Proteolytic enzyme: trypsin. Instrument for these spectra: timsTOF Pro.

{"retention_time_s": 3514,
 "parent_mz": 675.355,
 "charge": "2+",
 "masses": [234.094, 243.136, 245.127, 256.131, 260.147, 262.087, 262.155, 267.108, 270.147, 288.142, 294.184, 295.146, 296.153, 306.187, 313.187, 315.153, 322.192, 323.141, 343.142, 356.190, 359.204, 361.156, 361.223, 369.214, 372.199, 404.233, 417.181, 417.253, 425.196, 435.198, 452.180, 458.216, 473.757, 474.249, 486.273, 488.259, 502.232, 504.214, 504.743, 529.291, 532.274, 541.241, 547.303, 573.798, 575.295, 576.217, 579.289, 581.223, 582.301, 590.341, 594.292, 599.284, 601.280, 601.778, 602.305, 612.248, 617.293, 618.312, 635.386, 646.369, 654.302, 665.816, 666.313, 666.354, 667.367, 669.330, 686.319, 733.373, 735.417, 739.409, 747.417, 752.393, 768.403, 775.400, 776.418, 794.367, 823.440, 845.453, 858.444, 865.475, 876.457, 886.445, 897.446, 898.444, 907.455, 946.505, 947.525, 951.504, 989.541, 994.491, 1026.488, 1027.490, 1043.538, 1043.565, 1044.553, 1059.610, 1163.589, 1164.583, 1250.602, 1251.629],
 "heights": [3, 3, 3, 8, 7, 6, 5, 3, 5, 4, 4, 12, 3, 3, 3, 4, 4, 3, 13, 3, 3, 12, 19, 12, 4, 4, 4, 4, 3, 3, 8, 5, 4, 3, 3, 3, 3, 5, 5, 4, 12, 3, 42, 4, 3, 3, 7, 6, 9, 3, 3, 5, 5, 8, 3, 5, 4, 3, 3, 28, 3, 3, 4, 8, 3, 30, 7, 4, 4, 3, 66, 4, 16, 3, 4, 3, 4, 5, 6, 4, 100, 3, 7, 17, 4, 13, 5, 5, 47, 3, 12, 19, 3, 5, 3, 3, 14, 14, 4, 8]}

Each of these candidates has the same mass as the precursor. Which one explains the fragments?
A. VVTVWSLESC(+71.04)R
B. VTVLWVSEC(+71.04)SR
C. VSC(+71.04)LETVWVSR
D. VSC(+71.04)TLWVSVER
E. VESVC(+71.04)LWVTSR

The answer is C. The number of matched b and y ions is 1 for A, 3 for B, 11 for C, 7 for D and 2 for E.

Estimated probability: 99%
Fragment ions: 262.155 [y2], 361.223 [y3], 547.303 [y4], 646.369 [y5], 747.417 [y6], 876.457 [y7], 989.541 [y8], 1163.589 [y9], 582.301 [y9++], 1250.602 [y10], 361.156 [b3], 245.127 [y2-NH3], 529.291 [y4-H2O], 858.444 [y7-H2O], 486.273 [y8-H2O++], 617.293 [y10-NH3++], 343.142 [b3-H2O], 686.319 [b6-H2O], 666.354 [p-H2O++], 243.136 [int LE], 262.087 [int SC(+71.04)], 417.181 [int C(+71.04)LE], 504.214 [int SC(+71.04)LE], 1164.583 [y9 M+1]